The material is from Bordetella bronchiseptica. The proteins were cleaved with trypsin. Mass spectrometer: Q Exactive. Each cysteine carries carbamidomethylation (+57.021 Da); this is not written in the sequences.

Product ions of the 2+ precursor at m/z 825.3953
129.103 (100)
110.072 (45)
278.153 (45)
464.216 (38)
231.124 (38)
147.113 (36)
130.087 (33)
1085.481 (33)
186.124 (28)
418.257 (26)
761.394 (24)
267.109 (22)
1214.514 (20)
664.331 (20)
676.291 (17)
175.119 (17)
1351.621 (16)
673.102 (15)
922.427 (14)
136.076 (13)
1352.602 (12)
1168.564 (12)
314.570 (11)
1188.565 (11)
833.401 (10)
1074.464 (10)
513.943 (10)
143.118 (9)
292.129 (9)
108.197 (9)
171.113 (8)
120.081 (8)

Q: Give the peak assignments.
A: 129.103: y1-18; 110.072: H immonium; 278.153: y2; 464.216: y4; 147.113: y1; 130.087: y1-17; 1085.481: y9; 186.124: internal GK; 418.257: b4-18; 267.109: internal HE; 1214.514: y10; 664.331: y6; 676.291: y11^2; 922.427: y8; 136.076: Y immonium; 1168.564: b10-18; 143.118: a2; 171.113: b2

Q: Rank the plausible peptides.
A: LGKHEYEESIGEMK
Conf.: 0.99

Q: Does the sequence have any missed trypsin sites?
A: Yes, 1; the enzyme did not cut after K3.